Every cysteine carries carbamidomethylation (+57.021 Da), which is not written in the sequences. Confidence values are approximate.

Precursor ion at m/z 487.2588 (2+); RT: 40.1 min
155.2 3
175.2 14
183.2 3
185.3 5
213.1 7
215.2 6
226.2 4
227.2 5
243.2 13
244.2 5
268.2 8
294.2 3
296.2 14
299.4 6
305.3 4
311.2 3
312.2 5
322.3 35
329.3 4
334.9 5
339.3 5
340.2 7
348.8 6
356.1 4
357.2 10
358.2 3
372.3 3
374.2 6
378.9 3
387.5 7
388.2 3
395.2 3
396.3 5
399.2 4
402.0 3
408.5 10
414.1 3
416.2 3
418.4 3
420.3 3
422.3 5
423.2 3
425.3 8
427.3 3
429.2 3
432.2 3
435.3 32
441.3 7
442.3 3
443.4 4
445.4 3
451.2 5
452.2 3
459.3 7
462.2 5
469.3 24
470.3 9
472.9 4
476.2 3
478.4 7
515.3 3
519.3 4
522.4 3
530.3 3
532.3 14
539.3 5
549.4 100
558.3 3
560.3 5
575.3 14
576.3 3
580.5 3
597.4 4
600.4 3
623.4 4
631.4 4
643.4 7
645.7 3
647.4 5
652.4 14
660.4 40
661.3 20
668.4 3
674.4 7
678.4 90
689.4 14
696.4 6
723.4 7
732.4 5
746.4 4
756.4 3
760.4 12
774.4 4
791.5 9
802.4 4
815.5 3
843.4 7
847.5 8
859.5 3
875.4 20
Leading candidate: [Gln->pyro-Glu]-QALENLFR
How sure: 0.99
Modifications: cyclisation to pyroglutamate on the N-terminus; Formula: C44H68N12O13; Theoretical neutral mass: 972.5029 Da; Error: +0.2 ppm; Backbone bonds with an ion: 6 of 7; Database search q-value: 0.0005
Fragment matches:
549.4	y4
678.4	y5
322.3	y2
435.3	y3
296.2	b3
652.4	b6
175.2	y1
532.3	y4-NH3
791.5	y6
425.3	b4
268.2	a3
539.3	b5
305.3	y2-NH3
774.4	y6-NH3
183.2	b2
155.2	a2

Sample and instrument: Sample details: run type: fraction series; organism: Candidatus Nanohaloarchaeum antarcticus with Halorubrum lacusprofundi (enrichment co-culture); material: cells (whole cell protein extract); extract: SDS-PAGE gel slice, in-gel trypsin digest; fraction: gel slice below 52 kDa. For digestion, trypsin was used. The instrument was Orbitrap Fusion Lumos. Fragment masses are of low resolution, good to about 0.5 m/z.